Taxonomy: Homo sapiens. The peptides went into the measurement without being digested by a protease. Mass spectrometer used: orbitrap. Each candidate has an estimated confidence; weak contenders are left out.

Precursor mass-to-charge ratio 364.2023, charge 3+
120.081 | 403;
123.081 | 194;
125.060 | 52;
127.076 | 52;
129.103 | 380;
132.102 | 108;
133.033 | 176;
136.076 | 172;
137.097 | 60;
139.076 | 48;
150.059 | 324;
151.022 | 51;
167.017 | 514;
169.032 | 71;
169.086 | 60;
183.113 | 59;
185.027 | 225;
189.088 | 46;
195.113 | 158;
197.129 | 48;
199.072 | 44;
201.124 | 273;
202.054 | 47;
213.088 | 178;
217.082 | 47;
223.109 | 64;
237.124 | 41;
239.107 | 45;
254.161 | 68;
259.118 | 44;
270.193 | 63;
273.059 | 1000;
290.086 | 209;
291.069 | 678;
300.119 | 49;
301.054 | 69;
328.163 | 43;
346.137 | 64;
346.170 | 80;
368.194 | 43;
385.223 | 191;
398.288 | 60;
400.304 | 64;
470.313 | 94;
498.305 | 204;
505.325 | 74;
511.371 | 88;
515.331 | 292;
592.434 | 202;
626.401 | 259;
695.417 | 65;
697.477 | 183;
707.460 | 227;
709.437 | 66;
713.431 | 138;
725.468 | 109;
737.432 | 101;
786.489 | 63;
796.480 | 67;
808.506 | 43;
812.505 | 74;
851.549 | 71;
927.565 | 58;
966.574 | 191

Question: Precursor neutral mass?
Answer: Computed: 1089.585 Da. Method: (m/z − 1.00728) × 3.

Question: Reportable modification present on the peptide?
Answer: Modifications to report: none.

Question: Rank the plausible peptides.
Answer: {"DLRLKVSEM": "very high"}

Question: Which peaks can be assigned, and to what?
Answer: 150.059 is y1 | 385.223 is b3 | 498.305 is b4 | 626.401 is b5 | 725.468 is b6 | 812.505 is b7 | 368.194 is b3-NH3 | 707.460 is b6-H2O | 201.124 is a2 | 470.313 is a4 | 697.477 is a6

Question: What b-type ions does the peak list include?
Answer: b3, b4, b5, b6 and b7.

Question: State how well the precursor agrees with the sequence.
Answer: m/z calculated: 364.2024. Resulting error: -0.1 ppm.